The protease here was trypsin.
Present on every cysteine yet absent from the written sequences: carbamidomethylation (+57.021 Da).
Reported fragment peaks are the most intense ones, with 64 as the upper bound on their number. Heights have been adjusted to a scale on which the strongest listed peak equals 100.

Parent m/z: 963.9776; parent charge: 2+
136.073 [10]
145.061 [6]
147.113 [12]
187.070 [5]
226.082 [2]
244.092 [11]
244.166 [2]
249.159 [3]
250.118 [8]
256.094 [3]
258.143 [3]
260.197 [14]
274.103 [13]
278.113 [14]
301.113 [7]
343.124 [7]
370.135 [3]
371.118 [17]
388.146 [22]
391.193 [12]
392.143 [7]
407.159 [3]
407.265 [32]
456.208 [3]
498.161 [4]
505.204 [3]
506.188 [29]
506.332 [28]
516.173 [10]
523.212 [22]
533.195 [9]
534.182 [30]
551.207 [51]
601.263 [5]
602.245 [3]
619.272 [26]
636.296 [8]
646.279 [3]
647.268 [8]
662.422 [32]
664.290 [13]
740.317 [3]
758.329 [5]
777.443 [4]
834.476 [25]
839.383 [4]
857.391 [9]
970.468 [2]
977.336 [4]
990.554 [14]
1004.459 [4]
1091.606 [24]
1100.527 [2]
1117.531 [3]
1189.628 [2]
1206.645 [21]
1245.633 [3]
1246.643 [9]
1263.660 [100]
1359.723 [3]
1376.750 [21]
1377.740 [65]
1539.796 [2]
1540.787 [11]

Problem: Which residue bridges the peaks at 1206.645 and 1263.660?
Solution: The gap comes to 57.015. The residue that fits is glycine (G), residue mass 57.021.

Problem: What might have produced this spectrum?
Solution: {"SGENYIGDTK[Formyl]GDGVVFLK": 0.90}

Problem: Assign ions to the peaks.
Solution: 145.06 -> b_2; 147.11 -> y_1; 187.07 -> internal GE; 226.08 -> internal EN-H2O; 244.09 -> internal EN; 250.12 -> internal NY-CO; 256.09 -> b_3-H2O; 258.14 -> internal TK[Formyl]; 260.20 -> y_2; 274.10 -> b_3; 278.11 -> internal NY; 301.11 -> internal GEN; 370.14 -> b_4-H2O; 371.12 -> b_4-NH3; 388.15 -> b_4; 407.27 -> y_3; 506.33 -> y_4; 523.21 -> a_5; 533.20 -> b_5-H2O; 534.18 -> b_5-NH3; 551.21 -> b_5; 636.30 -> a_6; 646.28 -> b_6-H2O; 647.27 -> b_6-NH3; 662.42 -> y_6; 664.29 -> b_6; 777.44 -> y_7; 834.48 -> y_8; 990.55 -> y_9; 1091.61 -> y_10; 1206.65 -> y_11; 1245.63 -> y_12-H2O; 1246.64 -> y_12-NH3; 1263.66 -> y_12; 1359.72 -> y_13-NH3; 1376.75 -> y_13; 1539.80 -> y_14

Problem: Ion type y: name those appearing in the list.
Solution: y1, y2, y3, y4, y6, y7, y8, y9, y10, y11, y12, y13 and y14.